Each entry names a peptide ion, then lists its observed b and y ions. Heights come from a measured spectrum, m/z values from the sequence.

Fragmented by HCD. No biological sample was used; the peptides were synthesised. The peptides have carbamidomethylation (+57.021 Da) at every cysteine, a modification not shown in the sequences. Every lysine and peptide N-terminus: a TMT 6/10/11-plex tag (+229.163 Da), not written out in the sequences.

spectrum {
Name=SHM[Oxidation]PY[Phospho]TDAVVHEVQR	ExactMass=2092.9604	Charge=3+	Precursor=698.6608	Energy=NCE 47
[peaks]
175.119(749)(y1) 227.634(190)(b2²⁺) 301.152(200)(b3²⁺) 303.178(130)(y2) 317.202(430)(b1) 334.677(210)(y5²⁺)
349.678(10)(b4²⁺) 402.246(310)(y3) 454.261(999)(b2) 471.193(60)(b5²⁺) 531.289(320)(y4) 579.230(110)(b7²⁺)
601.297(190)(b3) 668.347(370)(y5) 698.349(20)(b4) 767.416(260)(y6) 866.484(90)(y7) 937.521(130)(y8)
1052.548(50)(y9) 1153.596(50)(y10)
}

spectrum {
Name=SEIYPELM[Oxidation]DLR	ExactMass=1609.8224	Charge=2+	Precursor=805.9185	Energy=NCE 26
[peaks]
175.119(100)(y1) 288.203(999)(y2) 317.202(60)(b1) 403.230(20)(y3) 446.245(160)(b2) 559.329(190)(b3)
663.349(90)(y5) 722.392(330)(b4) 819.445(10)(b5) 889.445(120)(y7) 948.488(150)(b6) 1052.508(80)(y8)
1061.572(50)(b7) 1165.592(40)(y9) 1208.607(10)(b8) 1294.635(30)(y10) 1323.634(270)(b9) 1436.718(30)(b10)
}

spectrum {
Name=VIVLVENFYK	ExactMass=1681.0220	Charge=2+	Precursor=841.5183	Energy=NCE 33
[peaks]
329.239(999)(b1) 376.276(430)(y1) 442.323(839)(b2) 539.339(310)(y2) 541.391(809)(b3) 654.475(629)(b4)
686.407(170)(y3) 753.544(420)(b5) 800.450(330)(y4) 882.586(220)(b6) 929.493(420)(y5) 996.629(120)(b7)
1028.561(340)(y6) 1141.646(340)(y7) 1143.698(100)(b8) 1240.714(270)(y8) 1306.761(50)(b9) 1353.798(260)(y9)
}

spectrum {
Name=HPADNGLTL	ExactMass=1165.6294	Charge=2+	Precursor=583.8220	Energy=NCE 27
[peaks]
132.102(20)(y1) 233.150(430)(y2) 325.677(20)(b4²⁺) 367.229(170)(b1) 382.698(60)(b5²⁺) 411.209(999)(b6²⁺)
467.751(360)(b7²⁺) 518.275(350)(b8²⁺) 535.319(50)(b3) 650.346(60)(b4) 764.389(30)(b5) 800.415(30)(y8)
821.410(150)(b6) 934.494(260)(b7)
}

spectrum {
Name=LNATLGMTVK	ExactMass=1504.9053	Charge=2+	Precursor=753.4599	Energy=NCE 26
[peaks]
343.254(889)(b1) 376.276(999)(y1) 457.297(310)(b2) 475.344(300)(y2) 528.334(300)(b3) 576.392(420)(y3)
629.382(470)(b4) 707.432(170)(y4) 742.466(619)(b5) 764.454(849)(y5) 799.488(230)(b6) 877.538(440)(y6)
930.528(320)(b7) 978.586(400)(y7) 1031.576(230)(b8) 1049.623(280)(y8) 1130.644(350)(b9) 1163.666(879)(y9)
}

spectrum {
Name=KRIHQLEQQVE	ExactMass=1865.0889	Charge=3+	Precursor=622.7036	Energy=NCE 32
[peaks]
148.060(290)(y1) 247.129(209)(y2) 372.268(12)(b2²⁺) 375.187(12)(y3) 428.810(12)(b3²⁺) 497.340(70)(b4²⁺)
561.369(139)(b5²⁺) 617.911(139)(b6²⁺) 682.432(511)(b7²⁺) 746.462(848)(b8²⁺) 810.491(999)(b9²⁺) 860.025(70)(b10²⁺)
}

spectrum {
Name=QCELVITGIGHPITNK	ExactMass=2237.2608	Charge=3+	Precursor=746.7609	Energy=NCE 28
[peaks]
401.255(250)(y5²⁺) 469.785(125)(y6²⁺) 591.366(125)(y3) 719.390(749)(b11²⁺) 801.503(999)(y5) 859.455(125)(b5)
}

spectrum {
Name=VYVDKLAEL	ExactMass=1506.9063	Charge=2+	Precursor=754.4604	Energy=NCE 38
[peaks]
329.239(999)(b1) 492.302(529)(b2) 532.331(529)(b5²⁺) 588.873(609)(b6²⁺) 591.370(270)(b3) 624.392(599)(b7²⁺)
688.913(649)(b8²⁺) 706.397(829)(b4) 802.524(500)(y5) 917.551(180)(y6) 1016.619(150)(y7) 1063.655(20)(b5)
1179.682(340)(y8)
}

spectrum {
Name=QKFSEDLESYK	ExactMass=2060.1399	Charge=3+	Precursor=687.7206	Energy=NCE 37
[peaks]
358.247(100)(b2²⁺) 376.276(190)(y1) 431.781(70)(b3²⁺) 475.297(90)(b4²⁺) 539.339(140)(y2) 539.818(120)(b5²⁺)
597.332(999)(b6²⁺) 626.371(300)(y3) 653.874(120)(b7²⁺) 715.487(20)(b2) 718.395(240)(b8²⁺) 755.414(190)(y4)
761.911(110)(b9²⁺) 843.443(30)(b10²⁺) 852.466(90)(y10²⁺) 862.555(20)(b3) 868.498(270)(y5) 983.525(80)(y6)
1078.630(20)(b5) 1112.567(40)(y7) 1193.657(100)(b6) 1199.599(70)(y8) 1306.741(20)(b7) 1346.668(50)(y9)
1435.783(40)(b8) 1522.815(10)(b9)
}